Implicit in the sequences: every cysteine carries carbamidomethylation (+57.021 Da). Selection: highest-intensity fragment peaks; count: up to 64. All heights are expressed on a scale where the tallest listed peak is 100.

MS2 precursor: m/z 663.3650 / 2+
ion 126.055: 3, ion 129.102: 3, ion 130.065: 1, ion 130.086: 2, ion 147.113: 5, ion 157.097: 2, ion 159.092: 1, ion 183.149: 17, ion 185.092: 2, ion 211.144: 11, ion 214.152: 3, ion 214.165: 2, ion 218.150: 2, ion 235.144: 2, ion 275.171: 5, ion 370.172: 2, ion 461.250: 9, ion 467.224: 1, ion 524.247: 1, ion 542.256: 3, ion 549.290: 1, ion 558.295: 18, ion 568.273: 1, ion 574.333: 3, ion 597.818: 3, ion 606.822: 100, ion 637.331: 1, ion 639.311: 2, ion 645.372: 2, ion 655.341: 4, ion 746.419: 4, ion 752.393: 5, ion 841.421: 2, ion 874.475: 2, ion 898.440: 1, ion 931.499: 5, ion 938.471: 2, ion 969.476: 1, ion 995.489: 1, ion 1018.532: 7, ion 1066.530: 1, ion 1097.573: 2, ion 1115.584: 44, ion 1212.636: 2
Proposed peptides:
1. IPPSGQTAIWGAK (confidence 99%)
PTMs: none
Calculated mass: 1324.7139 Da
Precursor error: +1.1 ppm
Cleavages seen: 12 of 12
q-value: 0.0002
Residues whose order the peaks leave open: none
Peak labels:
* 129.102 = y1-18
* 130.086 = y1-17
* 147.113 = y1
* 157.097 = internal PS-28
* 159.092 = immonium W
* 183.149 = a2
* 185.092 = internal PS
* 211.144 = b2
* 218.150 = y2
* 275.171 = y3
* 370.172 = internal PSGQ
* 461.250 = y4
* 467.224 = internal PPSGQ
* 542.256 = internal PSGQTA
* 549.290 = y11-18(2+)
* 558.295 = y11(2+)
* 568.273 = internal PPSGQT
* 574.333 = y5
* 597.818 = y12-18(2+)
* 606.822 = y12(2+)
* 645.372 = y6
* 746.419 = y7
* 752.393 = b8
* 874.475 = y8
* 931.499 = y9
* 1018.532 = y10
* 1097.573 = y11-18
* 1115.584 = y11
* 1212.636 = y12

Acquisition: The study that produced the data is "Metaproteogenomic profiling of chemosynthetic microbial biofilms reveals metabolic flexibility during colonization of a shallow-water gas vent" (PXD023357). Recorded for this sample: organism: microbial mat metagenome (Epsilon- and Gammaproteobacteria); material: filamentous microbial biofilm; setting: shallow-water marine gas vent, about 3 m depth; extract: total protein, Laemmli buffer and urea, in-gel trypsin digest; method: label-free nanoLC-MS/MS, C18, Q Exactive HF, data-dependent acquisition. Proteins were subjected to digestion with trypsin.